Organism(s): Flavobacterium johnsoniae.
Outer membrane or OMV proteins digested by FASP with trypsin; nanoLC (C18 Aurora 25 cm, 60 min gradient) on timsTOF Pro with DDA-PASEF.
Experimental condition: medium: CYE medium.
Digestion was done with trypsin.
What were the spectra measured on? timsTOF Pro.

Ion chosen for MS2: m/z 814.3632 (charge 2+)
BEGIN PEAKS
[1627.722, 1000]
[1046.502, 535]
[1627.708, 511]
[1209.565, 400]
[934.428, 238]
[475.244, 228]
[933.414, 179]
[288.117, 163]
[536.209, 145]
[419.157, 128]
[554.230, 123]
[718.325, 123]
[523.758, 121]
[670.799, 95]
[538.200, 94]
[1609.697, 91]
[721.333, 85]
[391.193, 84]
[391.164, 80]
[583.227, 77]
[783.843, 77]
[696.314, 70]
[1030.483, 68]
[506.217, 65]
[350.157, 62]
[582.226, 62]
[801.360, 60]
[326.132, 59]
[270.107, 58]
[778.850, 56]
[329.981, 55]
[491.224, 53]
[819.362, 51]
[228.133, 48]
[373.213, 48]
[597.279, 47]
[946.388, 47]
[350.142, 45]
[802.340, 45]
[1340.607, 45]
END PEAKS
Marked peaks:
* 475.244 = y3 +HYR
* 718.325 = y5 +NE
* 819.362 = y6 +T
* 933.414 = y7 +N
* 1046.502 = y8 +I
* 523.758 = y8++
* 1209.565 = y9 +Y
* 1340.607 = y10 +M
* 670.799 = y10++
* 721.333 = y11++ +T
* 778.850 = y12++ +D
* 288.117 = b3 +ADT
* 419.157 = b4 +M
* 582.226 = b5 +Y
* 801.360 = y6-H2O
* 802.340 = y6-NH3
* 270.107 = b3-H2O
* 391.164 = a4
* 554.230 = a5
* 1627.722 = precursor
* 228.133 = int(IN)
Possible identities:
* ADTMYINTNEHYR (almost certain)
Mods: none
Molecular formula: C69H102N20O24S
Mass error: +1.3 ppm
Matched intensity: 66%
Cleavages seen: 9 of 12
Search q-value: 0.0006
Precursor neutral mass: 1626.712 Da
Termini: one end was not made by the enzyme
Residues whose order the peaks leave open: N9-E10, H11-R13